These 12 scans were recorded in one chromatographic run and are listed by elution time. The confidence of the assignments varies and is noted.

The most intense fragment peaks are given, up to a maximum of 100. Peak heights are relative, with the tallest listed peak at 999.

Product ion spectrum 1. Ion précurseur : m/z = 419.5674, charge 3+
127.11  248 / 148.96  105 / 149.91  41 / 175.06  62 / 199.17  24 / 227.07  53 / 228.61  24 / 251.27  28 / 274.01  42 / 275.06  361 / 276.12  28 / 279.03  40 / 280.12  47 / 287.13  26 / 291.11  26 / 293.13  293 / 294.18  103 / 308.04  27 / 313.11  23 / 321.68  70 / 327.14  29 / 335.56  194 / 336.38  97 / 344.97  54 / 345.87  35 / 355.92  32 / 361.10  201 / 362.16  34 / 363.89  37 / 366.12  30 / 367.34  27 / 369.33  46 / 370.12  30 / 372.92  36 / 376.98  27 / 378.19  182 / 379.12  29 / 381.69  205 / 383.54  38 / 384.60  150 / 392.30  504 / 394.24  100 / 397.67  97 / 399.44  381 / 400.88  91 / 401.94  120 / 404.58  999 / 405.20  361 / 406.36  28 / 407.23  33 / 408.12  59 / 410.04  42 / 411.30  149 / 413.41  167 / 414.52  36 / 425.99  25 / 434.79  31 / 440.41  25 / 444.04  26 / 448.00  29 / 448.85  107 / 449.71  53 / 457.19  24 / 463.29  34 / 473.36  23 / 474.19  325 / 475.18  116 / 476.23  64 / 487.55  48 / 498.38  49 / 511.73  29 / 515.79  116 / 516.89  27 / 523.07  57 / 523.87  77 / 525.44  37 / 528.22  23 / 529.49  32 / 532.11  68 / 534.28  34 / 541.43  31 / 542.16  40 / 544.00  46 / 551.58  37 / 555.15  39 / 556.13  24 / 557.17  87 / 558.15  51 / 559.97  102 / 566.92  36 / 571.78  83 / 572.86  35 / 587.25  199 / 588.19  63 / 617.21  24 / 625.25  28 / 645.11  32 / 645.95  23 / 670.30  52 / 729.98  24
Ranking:
1. [+57.0215]-GPAHHLLLGER	0.65
2. GPAHH[+57.0215]LLLGER	0.05
The doubt is over which residue is modified.
Ion assignments (top candidate): 175.06 [y1] | 335.56 [b6++] | 361.10 [y3] | 362.16 [y3 iso1] | 381.69 [y10+++] | 392.30 [b7++] | 448.85 [b8++] | 474.19 [y4] | 475.18 [y4 iso1] | 557.17 [b5] | 571.78 [y10++] | 587.25 [y5] | 588.19 [y5 iso1] | 670.30 [b6]

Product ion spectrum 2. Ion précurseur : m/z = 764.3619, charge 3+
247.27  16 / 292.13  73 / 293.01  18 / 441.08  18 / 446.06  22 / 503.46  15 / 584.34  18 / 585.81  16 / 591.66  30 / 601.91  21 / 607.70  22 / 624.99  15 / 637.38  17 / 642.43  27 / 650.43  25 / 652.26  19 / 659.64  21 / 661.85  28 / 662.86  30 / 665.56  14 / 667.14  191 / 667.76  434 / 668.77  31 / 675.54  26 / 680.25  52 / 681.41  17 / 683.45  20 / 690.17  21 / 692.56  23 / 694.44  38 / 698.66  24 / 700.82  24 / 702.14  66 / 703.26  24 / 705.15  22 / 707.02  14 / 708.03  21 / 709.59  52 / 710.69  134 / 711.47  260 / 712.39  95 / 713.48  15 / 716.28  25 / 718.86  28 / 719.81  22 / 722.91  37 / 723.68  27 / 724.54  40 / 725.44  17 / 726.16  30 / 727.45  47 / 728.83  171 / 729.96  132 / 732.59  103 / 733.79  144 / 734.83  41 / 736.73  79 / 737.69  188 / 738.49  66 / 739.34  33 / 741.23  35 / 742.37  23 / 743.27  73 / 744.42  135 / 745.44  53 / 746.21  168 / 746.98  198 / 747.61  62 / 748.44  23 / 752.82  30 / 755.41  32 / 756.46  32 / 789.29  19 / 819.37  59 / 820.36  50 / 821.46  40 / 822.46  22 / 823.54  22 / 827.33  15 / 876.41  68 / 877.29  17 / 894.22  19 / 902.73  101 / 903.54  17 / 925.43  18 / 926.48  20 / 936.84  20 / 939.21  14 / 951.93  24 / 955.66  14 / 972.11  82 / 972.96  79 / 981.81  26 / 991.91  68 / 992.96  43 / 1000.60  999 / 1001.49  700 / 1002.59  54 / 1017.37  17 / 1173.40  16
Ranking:
1. YKPVC[+57.0215]NQVEC[+57.0215]H[+57.0215]PYLNQGK	0.30
Ion assignments: 292.13 [b2] | 667.76 [y16+++] | 744.42 [b6-H2O] | 745.44 [b6-H2O iso1] | 819.37 [y7] | 902.73 [y14++] | 951.93 [y15++] | 1000.60 [y16++]

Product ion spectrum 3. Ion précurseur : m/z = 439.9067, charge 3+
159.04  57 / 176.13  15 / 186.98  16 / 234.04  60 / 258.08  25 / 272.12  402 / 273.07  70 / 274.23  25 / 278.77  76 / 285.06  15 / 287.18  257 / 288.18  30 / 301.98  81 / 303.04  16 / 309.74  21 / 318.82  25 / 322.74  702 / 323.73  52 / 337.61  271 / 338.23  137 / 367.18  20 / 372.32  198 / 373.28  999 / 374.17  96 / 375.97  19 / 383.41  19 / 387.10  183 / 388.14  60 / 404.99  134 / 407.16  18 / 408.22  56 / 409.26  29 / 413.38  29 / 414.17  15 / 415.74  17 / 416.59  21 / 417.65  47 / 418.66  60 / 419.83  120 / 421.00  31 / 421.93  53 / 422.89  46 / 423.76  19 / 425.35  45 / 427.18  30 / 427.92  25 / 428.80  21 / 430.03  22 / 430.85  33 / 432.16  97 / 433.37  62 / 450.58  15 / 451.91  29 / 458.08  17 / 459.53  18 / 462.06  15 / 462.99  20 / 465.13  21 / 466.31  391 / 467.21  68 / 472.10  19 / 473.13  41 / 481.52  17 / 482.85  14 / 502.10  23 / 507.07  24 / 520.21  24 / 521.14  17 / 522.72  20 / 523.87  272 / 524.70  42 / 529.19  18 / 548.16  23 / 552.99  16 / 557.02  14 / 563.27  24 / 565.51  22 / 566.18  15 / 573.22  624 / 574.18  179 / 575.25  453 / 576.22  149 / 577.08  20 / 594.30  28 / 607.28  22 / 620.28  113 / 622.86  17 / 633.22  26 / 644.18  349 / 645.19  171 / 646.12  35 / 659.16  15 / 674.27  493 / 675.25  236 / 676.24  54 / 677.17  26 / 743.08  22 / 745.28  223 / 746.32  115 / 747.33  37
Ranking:
1. [+57.0215]-RFTLVAWDPR	0.75
Ion assignments: 159.04 [immonium W] | 272.12 [y2] | 287.18 [y4++] | 322.74 [y5++] | 337.61 [b5++] | 372.32 [y6++] | 373.28 [b6++] | 387.10 [y3] | 388.14 [y3 iso1] | 419.83 [y7-H2O++] | 466.31 [b7++] | 523.87 [b8++] | 573.22 [y4] | 574.18 [y4 iso1] | 575.25 [b4] | 576.22 [b4 iso1] | 644.18 [y5] | 645.19 [y5 iso1] | 674.27 [b5] | 675.25 [b5 iso1] | 745.28 [b6] | 746.32 [b6 iso1]

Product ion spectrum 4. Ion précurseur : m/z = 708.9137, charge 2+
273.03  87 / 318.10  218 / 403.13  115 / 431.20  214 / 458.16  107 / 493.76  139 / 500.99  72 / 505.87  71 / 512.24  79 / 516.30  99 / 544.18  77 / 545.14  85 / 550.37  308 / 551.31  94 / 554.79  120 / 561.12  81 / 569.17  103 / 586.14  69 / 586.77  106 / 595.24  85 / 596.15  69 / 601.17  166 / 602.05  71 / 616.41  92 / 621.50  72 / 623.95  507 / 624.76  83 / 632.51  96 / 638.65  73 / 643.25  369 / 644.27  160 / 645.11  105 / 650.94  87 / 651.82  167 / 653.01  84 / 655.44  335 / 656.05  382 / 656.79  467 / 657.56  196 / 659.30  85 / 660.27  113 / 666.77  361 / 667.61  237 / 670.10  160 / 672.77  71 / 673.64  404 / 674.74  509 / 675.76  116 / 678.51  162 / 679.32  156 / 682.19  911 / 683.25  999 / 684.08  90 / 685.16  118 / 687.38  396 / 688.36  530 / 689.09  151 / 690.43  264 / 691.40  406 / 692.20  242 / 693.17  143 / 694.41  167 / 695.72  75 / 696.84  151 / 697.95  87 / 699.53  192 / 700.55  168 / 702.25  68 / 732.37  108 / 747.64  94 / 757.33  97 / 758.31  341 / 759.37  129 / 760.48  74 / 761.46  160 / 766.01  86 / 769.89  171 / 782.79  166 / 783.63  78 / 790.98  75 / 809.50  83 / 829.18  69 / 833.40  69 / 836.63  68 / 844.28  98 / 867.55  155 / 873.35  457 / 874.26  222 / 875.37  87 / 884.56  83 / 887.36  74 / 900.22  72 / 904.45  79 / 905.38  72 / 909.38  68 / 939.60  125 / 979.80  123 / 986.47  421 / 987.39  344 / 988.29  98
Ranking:
1. GLFIIDDK[+57.0215]GILR	0.30
2. GLFIIDD[+57.0215]KGILR	0.05
The doubt is over which residue is modified.
Ion assignments (top candidate): 318.10 [b3] | 403.13 [a4] | 431.20 [b4] | 458.16 [y4] | 493.76 [y8++] | 516.30 [a5] | 544.18 [b5] | 550.37 [y9++] | 623.95 [y10++] | 643.25 [y5] | 644.27 [y5 iso1] | 659.30 [b6] | 758.31 [y6] | 759.37 [y6 iso1] | 873.35 [y7] | 874.26 [y7 iso1] | 986.47 [y8]

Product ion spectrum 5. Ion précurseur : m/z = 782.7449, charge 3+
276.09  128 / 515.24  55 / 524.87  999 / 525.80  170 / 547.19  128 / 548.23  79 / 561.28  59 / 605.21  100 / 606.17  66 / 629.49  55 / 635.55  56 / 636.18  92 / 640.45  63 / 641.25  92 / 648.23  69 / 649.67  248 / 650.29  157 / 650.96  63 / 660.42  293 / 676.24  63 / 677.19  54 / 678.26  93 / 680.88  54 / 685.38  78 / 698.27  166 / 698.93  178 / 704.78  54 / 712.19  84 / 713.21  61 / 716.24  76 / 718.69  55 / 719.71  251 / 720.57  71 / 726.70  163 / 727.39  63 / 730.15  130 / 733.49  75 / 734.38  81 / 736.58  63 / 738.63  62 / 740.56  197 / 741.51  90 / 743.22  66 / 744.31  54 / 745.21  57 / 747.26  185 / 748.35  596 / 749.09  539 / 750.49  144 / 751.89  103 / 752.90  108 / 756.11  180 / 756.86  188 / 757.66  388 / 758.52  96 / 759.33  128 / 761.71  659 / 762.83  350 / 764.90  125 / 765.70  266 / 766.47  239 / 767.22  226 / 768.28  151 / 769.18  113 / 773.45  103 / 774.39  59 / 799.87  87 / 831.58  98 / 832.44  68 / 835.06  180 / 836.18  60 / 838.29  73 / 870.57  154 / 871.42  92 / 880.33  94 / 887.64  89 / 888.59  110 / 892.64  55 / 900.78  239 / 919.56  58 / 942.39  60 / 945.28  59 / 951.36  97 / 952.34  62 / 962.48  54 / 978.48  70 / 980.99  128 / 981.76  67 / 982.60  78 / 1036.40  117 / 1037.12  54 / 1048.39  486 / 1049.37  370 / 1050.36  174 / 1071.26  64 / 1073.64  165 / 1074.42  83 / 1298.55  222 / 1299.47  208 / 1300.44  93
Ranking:
1. SLGQWLQEEKVPAIYGVD[+57.0215]TR	0.50
Ion assignments: 276.09 [y2] | 524.87 [y9++] | 547.19 [y4] | 649.67 [b11++] | 685.38 [b6] | 698.27 [b12++] | 831.58 [y14++] | 880.33 [y7] | 900.78 [b16++] | 942.39 [b8] | 951.36 [y8] | 952.34 [y8 iso1] | 980.99 [y16++] | 1048.39 [y9] | 1049.37 [y9 iso1] | 1071.26 [b9] | 1073.64 [y18++] | 1298.55 [b11] | 1299.47 [b11 iso1]

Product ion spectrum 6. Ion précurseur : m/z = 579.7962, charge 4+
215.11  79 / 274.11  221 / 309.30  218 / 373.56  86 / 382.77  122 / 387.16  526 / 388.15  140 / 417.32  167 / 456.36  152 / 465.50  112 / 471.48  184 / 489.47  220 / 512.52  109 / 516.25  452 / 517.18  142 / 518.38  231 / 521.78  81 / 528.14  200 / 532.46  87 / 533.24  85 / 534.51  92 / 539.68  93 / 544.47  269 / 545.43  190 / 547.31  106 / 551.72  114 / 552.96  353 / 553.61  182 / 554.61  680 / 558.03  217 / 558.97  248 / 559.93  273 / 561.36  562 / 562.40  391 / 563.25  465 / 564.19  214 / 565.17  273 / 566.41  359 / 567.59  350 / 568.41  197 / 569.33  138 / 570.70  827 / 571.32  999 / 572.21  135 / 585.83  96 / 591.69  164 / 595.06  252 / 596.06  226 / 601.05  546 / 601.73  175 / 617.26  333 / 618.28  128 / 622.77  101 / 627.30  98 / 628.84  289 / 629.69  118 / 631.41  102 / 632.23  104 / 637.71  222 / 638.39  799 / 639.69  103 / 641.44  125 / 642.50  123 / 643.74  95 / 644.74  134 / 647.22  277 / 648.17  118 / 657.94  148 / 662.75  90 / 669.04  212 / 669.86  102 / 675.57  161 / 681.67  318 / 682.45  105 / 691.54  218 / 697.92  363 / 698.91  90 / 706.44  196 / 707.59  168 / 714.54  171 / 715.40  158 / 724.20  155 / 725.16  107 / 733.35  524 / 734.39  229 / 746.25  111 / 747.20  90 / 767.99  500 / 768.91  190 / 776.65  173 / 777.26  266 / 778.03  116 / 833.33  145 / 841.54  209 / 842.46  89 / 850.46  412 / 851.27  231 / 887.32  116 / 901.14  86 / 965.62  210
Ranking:
1. [+57.0215]-FRLSYYPHC[+57.0215]LASFTELVR	0.70
Ion assignments: 274.11 [y2] | 387.16 [y3] | 388.15 [y3 iso1] | 516.25 [y4] | 517.18 [y4 iso1] | 518.38 [y9++ or b12+++] | 561.36 [b4 or b8++] | 601.05 [b14+++] | 617.26 [y5] | 618.28 [y5 iso1] | 641.44 [b9++] | 681.67 [b16+++] | 697.92 [b10++] | 724.20 [b5 or b11-H2O++] | 733.35 [b11++] | 767.99 [b12-H2O++] | 850.46 [b13++] | 887.32 [b6] | 901.14 [b14++] | 965.62 [b15++]

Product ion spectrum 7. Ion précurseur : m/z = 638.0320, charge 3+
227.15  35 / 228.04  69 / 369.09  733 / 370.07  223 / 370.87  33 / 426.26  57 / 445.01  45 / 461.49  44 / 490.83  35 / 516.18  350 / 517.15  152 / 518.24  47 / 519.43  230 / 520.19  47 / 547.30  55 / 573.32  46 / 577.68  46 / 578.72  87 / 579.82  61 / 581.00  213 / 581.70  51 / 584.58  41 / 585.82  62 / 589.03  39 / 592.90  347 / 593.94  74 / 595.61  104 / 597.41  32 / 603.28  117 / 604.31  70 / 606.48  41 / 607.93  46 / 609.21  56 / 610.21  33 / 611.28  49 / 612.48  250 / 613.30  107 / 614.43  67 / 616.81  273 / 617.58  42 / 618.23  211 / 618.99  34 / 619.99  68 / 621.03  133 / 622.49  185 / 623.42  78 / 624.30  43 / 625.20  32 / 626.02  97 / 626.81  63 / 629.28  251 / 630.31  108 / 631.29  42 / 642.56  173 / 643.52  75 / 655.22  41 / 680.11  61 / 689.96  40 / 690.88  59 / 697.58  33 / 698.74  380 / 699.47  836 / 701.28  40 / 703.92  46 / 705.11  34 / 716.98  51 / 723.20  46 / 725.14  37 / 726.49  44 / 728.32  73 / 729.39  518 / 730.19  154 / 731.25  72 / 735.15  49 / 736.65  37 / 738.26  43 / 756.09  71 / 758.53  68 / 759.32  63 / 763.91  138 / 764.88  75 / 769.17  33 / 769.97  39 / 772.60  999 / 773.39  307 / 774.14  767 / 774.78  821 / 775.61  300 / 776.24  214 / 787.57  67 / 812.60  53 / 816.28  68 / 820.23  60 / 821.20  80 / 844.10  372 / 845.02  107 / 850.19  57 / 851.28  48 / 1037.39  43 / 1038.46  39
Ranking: no peptide assigned

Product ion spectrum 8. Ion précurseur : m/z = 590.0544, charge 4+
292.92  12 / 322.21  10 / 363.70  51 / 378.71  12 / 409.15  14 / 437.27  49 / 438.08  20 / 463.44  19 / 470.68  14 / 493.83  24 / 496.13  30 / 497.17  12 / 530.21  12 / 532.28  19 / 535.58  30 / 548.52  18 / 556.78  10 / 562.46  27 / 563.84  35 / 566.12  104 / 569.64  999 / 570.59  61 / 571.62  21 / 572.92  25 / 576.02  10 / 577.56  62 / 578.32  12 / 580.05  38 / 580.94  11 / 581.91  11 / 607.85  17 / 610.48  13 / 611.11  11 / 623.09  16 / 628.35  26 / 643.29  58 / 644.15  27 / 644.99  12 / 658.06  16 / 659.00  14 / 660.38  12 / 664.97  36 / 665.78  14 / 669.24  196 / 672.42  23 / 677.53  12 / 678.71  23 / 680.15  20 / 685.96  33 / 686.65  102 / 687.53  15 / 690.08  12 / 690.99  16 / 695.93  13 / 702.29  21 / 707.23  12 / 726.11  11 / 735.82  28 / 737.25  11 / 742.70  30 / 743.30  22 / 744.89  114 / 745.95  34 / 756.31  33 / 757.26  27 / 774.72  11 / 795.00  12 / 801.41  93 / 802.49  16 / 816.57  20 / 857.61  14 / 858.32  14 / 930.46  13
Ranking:
1. [+57.0215]-IRFHDFLGDSWGILFSHPR	0.55
2. IRFH[+57.0215]DFLGDSWGILFSHPR	0.15
The doubt is over which residue is modified.
Ion assignments (top candidate): 363.70 [b5++] | 437.27 [b6++] | 493.83 [b7++] | 496.13 [y4] | 497.17 [y4 iso1] | 643.29 [y5] | 644.15 [y5 iso1] | 686.65 [y12++] | 744.89 [b12++] | 756.31 [y6] | 801.41 [b13++]

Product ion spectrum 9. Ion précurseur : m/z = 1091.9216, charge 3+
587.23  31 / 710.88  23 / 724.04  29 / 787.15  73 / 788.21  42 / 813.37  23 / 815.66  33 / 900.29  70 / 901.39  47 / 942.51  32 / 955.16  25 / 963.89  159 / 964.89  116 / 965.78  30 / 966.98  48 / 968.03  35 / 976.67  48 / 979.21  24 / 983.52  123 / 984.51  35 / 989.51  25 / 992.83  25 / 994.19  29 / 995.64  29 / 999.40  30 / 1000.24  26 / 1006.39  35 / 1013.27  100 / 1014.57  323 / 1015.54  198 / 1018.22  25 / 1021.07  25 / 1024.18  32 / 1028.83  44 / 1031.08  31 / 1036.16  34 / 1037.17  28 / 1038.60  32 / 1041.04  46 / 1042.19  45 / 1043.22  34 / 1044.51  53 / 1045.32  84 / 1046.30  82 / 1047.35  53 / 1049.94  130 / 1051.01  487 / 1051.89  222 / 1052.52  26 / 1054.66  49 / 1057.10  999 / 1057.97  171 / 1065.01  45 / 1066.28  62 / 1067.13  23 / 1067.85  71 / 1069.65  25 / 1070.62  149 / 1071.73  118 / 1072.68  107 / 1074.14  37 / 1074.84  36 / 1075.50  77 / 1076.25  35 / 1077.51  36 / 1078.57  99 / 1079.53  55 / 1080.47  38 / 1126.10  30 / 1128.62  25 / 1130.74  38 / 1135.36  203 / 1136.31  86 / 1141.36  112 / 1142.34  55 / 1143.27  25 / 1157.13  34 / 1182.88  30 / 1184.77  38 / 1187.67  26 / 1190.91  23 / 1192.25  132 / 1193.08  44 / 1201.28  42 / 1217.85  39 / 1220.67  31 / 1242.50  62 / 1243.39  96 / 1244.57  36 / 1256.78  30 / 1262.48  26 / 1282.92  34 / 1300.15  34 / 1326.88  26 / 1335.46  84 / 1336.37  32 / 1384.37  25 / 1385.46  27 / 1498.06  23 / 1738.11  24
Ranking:
1. TAVEVASEILQTPVTMTD[+57.0215]LFSPVSIWLLR	0.20
2. TAVEVASEILQTPVTM[+57.0215]TDLFSPVSIWLLR	0.20
The doubt is over which residue is modified.
Ion assignments (top candidate): 587.23 [y4] | 900.29 [b9] | 901.39 [b9 iso1] | 963.89 [b18-H2O++ or b18-NH3++] | 983.52 [y8] | 984.51 [y8 iso1] | 1013.27 [b10] | 1070.62 [y9] | 1071.73 [y9 iso1] | 1141.36 [b11] | 1142.34 [b11 iso1] | 1242.50 [b12] | 1335.46 [b25-H2O++ or b25-NH3++]

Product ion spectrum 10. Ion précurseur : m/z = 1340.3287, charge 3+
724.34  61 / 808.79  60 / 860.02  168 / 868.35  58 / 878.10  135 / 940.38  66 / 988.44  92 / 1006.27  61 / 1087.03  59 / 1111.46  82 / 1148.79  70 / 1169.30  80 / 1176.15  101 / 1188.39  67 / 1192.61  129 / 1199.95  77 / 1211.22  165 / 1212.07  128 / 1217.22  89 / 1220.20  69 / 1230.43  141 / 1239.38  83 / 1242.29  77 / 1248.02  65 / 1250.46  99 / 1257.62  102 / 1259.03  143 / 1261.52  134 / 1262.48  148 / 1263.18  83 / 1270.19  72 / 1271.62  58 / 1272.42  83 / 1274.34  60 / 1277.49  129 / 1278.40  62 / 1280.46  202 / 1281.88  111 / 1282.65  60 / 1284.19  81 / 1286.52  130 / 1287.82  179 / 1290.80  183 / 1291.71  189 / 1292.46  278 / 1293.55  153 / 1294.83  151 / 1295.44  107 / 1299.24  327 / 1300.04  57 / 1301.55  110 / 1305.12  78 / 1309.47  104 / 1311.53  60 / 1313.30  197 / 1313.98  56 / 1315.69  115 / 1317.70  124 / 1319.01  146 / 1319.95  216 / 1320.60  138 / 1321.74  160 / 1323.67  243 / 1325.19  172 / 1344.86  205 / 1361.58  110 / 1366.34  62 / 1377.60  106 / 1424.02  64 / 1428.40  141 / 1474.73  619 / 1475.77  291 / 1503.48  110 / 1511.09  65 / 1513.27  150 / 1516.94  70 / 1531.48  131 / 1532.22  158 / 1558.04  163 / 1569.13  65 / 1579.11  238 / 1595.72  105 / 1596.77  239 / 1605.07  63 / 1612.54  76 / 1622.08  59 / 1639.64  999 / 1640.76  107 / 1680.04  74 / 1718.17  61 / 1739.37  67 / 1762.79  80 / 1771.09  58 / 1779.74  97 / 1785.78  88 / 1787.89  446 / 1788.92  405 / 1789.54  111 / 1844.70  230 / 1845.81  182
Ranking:
1. [+57.0215]-LC[+57.0215]NPSLSELPAFLVAEGGLNSGFMIAHC[+57.0215]TAAALVSESK	0.35
Ion assignments: 724.34 [b6-H2O] | 1111.46 [y22++] | 1192.61 [y35+++] | 1211.22 [y24++] | 1281.88 [b24++] | 1474.73 [y29++] | 1513.27 [b28-H2O++] | 1531.48 [y30++] | 1595.72 [y31++] | 1639.64 [y32++] | 1739.37 [y34++] | 1785.78 [b34++] | 1787.89 [y35++]

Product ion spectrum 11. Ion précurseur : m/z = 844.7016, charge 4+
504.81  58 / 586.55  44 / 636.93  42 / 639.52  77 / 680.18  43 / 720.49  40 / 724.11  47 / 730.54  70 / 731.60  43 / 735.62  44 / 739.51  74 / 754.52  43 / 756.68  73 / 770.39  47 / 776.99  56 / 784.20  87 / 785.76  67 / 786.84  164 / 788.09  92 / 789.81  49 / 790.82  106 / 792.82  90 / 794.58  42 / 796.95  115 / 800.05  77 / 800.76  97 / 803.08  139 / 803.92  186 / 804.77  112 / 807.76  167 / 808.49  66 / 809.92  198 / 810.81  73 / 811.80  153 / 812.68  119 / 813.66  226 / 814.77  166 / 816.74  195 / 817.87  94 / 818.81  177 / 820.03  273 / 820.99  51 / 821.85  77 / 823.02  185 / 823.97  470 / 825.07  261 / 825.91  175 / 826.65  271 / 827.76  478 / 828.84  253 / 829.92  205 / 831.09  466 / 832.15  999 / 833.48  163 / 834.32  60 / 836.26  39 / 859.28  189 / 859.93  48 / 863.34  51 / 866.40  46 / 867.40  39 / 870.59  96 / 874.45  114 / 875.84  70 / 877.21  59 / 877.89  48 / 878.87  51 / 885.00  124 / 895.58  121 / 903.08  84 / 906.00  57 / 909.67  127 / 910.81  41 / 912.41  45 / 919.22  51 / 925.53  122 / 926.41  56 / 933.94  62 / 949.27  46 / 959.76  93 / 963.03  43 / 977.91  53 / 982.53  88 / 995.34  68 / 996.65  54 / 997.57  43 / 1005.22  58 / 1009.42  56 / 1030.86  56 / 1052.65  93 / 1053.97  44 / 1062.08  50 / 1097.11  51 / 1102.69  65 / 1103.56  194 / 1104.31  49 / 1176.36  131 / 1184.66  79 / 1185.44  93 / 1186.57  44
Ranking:
1. [+57.0215]-LLKPDEAALYTDALNEVISDFITRLDQVR	0.15
2. LLKPD[+57.0215]EAALYTDALNEVISDFITRLDQVR	0.10
3. LLKPDE[+57.0215]AALYTDALNEVISDFITRLDQVR	0.05
4. LLK[+57.0215]PDEAALYTDALNEVISDFITRLDQVR	0.05
The doubt is over which residue is modified.
Ion assignments (top candidate): 827.76 [y21+++] | 895.58 [b8] | 903.08 [y15++] | 959.76 [y16++] | 982.53 [y8-H2O] | 1052.65 [y18++] | 1103.56 [y19++]

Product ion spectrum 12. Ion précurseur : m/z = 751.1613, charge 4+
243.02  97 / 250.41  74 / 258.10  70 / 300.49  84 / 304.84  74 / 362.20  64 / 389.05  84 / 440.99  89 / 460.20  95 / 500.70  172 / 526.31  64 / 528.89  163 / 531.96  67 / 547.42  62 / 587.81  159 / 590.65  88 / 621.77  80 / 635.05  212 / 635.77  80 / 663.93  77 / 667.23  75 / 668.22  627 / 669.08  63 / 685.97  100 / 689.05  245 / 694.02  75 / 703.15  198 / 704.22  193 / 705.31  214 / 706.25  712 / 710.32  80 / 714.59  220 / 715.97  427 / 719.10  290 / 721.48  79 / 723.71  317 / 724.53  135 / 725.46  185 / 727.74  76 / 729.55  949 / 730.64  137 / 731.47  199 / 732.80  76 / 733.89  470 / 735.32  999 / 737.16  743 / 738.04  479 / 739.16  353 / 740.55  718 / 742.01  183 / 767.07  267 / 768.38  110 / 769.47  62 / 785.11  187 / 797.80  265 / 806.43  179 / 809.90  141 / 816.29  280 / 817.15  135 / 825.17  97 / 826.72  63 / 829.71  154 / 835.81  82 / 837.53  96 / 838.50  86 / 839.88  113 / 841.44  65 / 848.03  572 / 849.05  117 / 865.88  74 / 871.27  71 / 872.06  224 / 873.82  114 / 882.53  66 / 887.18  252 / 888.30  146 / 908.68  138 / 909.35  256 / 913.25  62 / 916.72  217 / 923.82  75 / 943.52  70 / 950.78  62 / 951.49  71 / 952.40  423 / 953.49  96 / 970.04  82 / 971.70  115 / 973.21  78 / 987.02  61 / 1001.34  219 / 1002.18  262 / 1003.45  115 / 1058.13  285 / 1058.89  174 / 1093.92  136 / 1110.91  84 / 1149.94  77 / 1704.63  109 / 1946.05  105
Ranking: no confident match

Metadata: Sample details: material: liver. The peptides come from proteins digested with trypsin. Precursors were fragmented using CID. Fragment tolerance: 0.5 m/z.